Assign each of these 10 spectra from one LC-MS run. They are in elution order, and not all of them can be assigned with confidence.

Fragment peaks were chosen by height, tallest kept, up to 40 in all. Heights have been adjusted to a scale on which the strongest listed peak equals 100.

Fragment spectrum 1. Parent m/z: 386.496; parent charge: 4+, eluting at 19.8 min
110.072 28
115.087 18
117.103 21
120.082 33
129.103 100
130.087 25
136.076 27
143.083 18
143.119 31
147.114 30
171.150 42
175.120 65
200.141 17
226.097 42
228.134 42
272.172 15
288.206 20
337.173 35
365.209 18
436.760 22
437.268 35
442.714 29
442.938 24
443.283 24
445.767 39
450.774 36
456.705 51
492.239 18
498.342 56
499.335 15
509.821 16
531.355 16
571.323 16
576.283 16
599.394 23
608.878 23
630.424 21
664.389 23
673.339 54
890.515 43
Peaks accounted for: 110.07 Imm-H; 171.15 a2; 175.12 y1; 288.21 y2; 436.76 y7-H2O(2+); 445.77 y7(2+); 498.34 y4; 509.82 y8(2+); 599.39 y5; 608.88 y10(2+); 664.39 y11-NH3(2+); 890.52 y7
Interpretation: VVQVVKPH[Carbamidomethyl]TPLIR (prob. 75%)

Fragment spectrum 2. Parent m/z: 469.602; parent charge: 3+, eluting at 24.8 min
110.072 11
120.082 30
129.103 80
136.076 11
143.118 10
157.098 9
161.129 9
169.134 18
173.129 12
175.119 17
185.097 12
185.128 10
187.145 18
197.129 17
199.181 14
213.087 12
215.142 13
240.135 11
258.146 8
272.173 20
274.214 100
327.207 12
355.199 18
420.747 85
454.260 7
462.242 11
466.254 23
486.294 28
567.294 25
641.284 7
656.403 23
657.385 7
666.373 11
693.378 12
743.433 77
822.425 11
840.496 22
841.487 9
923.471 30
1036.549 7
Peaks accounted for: 110.07 Imm-H; 129.10 a1; 157.10 b1; 175.12 y1; 240.14 b2-H2O; 258.15 b2; 272.17 y2; 462.24 y8(2+); 466.25 y4; 693.38 y6; 822.43 y7; 923.47 y8; 1036.55 y9
Interpretation: [Carbamidomethyl]-VTLITENLGHPR (prob. 85%)
Intensity explained: 29%
Bonds covered: 9 of 11
Taxon: Homo sapiens

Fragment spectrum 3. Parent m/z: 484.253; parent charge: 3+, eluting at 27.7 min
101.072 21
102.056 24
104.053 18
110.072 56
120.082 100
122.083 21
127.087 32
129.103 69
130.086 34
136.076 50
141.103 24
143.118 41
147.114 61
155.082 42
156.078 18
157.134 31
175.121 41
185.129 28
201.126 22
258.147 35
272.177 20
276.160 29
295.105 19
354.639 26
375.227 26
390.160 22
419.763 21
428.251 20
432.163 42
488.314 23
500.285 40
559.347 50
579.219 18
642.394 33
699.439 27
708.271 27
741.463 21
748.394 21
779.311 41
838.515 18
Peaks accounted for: 102.06 Imm-E; 110.07 Imm-H; 120.08 Imm-F; 129.10 y1-H2O; 130.09 y1-NH3; 147.11 y1; 157.13 internal AI-CO; 185.13 internal AI; 258.15 y2-H2O; 276.16 y2; 295.11 b2; 354.64 b5(2+); 375.23 y3; 390.16 b6(2+); 428.25 y8-NH3(2+); 432.16 b3; 488.31 y4; 559.35 y5; 708.27 b5; 779.31 b6
Interpretation: [Formyl]-EHHFEAIALVEK (prob. 80%)

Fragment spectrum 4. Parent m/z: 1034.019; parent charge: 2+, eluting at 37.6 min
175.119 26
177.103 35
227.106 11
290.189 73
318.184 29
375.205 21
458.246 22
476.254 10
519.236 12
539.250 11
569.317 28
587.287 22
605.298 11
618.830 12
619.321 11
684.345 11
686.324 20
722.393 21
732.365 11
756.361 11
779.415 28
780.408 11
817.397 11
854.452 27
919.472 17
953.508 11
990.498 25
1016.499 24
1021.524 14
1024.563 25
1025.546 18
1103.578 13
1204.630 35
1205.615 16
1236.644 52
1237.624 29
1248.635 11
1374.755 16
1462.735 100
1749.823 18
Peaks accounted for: 175.12 y1; 177.10 a1; 290.19 a2; 318.18 b2; 375.21 b3; 458.25 b4-H2O; 476.25 b4; 569.32 y5; 587.29 b5-H2O; 605.30 b5; 618.83 y12(2+); 684.35 y6; 779.42 y7-H2O; 780.41 y7-NH3; 854.45 y8; 953.51 y9; 1024.56 y10; 1236.64 y12; 1462.74 y14; 1749.82 y17
Interpretation: [Carbamidomethyl]-FLGTEPEPDAVGLDSGHIR (prob. 70%)

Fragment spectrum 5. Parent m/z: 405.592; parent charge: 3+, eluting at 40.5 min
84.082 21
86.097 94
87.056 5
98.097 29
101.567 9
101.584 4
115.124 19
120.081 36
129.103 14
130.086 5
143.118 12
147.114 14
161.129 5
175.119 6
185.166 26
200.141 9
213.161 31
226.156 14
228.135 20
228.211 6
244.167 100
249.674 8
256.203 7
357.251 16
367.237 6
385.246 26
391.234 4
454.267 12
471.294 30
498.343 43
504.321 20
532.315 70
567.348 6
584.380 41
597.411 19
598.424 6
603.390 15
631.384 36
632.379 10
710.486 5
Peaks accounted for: 84.08 Imm-K-NH3; 86.10 Imm-L/I; 87.06 Imm-N; 115.12 a1; 120.08 Imm-F; 129.10 y1-H2O; 130.09 y1-NH3; 147.11 y1; 185.17 internal VL-CO; 200.14 internal LN-CO; 213.16 internal VL; 226.16 y2-H2O; 228.14 internal LN; 228.21 a2; 244.17 y2; 256.20 b2; 357.25 y3; 367.24 b3-H2O; 385.25 b3; 454.27 y4-NH3; 471.29 y4; 504.32 a4; 532.32 b4; 567.35 y5-NH3; 584.38 y5; 603.39 a5; 631.38 b5
Interpretation: K[Methyl]IEFVLNLPK (prob. 90%)
Intensity explained: 81%
Bonds covered: 8 of 9

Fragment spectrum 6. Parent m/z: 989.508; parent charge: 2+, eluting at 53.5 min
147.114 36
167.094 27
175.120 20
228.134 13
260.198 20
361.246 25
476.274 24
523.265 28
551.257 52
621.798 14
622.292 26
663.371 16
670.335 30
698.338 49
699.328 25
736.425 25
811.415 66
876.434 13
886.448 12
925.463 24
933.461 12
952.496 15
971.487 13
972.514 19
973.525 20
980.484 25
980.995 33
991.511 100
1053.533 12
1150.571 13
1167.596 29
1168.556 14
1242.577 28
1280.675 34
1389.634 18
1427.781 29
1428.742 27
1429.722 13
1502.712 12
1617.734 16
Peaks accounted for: 147.11 y1; 228.13 b2; 260.20 y2; 361.25 y3; 476.27 y4; 523.27 a4; 551.26 b4; 621.80 b10(2+); 670.34 a5; 698.34 b5; 736.43 y6; 811.42 b6; 925.46 b7; 952.50 y8; 980.48 precursor-H2O(2+); 981.00 precursor-NH3(2+); 1053.53 y9; 1150.57 y10-NH3; 1167.60 y10; 1242.58 b10; 1280.68 y11; 1389.63 b11; 1502.71 b12; 1617.73 b13
Interpretation: LNEH[Carbamidomethyl]FLNTTDFLDTIK (prob. 50%) / [Carbamidomethyl]-LNEHFLNTTDFLDTIK (prob. 15%) / LNE[Carbamidomethyl]HFLNTTDFLDTIK (prob. 5%)
Too few site-determining ions to place the modification firmly.

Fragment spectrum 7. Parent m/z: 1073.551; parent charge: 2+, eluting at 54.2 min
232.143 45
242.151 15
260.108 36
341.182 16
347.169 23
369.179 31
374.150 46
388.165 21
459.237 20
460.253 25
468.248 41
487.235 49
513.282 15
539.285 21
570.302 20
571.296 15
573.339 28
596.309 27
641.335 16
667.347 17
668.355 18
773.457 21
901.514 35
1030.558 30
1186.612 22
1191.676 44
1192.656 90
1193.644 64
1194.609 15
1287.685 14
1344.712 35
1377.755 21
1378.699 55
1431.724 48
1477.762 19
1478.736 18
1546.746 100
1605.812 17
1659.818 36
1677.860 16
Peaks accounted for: 232.14 y2; 260.11 b2; 347.17 y3; 374.15 b3; 388.17 internal C[Carbamidomethyl]NL; 459.24 a4; 460.25 y4; 487.24 b4; 573.34 y5; 773.46 y7; 901.51 y9; 1030.56 y10; 1287.69 y12; 1344.71 y13
Interpretation: VC[Carbamidomethyl]NLIDSGTK[Formyl]EGASILLDGR (prob. 85%)
Intensity explained: 34%
Bonds covered: 12 of 19
Taxon: Homo sapiens

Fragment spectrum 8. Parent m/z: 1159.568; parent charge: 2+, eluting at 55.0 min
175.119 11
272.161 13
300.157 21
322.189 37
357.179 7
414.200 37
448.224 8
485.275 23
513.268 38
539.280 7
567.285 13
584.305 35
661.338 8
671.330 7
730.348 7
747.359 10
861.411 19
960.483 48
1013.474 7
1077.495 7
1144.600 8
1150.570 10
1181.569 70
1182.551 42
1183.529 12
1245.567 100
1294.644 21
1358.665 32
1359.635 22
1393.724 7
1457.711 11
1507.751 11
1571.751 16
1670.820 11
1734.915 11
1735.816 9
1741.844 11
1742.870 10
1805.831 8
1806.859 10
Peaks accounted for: 175.12 y1; 272.16 a2; 300.16 b2; 322.19 y2; 357.18 b3; 414.20 b4; 485.28 a5; 513.27 b5; 584.31 b6; 747.36 b7; 861.41 b8; 960.48 b9; 1013.47 y9-CH4SO; 1150.57 precursor-H2O(2+); 1245.57 y11; 1294.64 y12-CH4SO; 1358.67 y12; 1457.71 y13; 1507.75 y14-CH4SO; 1571.75 y14; 1670.82 y15-CH4SO; 1805.83 y16
Interpretation: [Carbamidomethyl]-LEGGVAYNVIPATM[Oxidation]SASFDFR (prob. 70%) / [Carbamidomethyl]-LEGGVAYNVIP[Oxidation]ATMSASFDFR (prob. 5%)
Too few site-determining ions to place the modification firmly.

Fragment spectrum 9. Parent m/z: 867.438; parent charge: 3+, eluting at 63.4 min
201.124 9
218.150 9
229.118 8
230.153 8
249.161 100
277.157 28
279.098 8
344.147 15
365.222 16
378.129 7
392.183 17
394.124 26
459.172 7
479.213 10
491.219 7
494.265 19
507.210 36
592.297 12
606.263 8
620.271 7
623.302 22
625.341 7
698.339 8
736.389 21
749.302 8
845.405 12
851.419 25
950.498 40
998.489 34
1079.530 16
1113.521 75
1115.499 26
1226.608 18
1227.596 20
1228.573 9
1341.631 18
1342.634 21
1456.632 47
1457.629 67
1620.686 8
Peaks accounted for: -
Interpretation: no confident match

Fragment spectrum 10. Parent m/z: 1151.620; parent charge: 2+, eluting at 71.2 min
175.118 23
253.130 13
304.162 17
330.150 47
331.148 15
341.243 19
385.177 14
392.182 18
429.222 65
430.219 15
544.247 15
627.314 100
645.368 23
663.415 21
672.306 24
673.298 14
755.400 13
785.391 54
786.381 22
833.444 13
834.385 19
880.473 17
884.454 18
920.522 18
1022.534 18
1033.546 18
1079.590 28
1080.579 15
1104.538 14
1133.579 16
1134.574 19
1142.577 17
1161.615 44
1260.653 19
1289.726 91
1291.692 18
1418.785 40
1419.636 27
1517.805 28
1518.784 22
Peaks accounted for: 175.12 y1; 304.16 y2; 330.15 b3; 429.22 b4; 544.25 b5; 627.31 y5; 645.37 y12(2+); 672.31 b6; 755.40 y6; 785.39 b7; 884.45 b8; 1079.59 y10; 1289.73 y12; 1418.79 y13
Interpretation: [Formyl]-MGLVDQLVEPLGPGLKPPEER (prob. 90%)
Intensity explained: 53%
Bonds covered: 12 of 20
Taxon: Homo sapiens

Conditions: In terms of species, the sample is from Homo sapiens. Experimental condition: material: kidney biopsy, formalin-fixed paraffin-embedded; clinical group: focal segmental glomerulosclerosis (children). Proteolytic enzyme: trypsin. Instrument and fragmentation method: Q Exactive HF, HCD.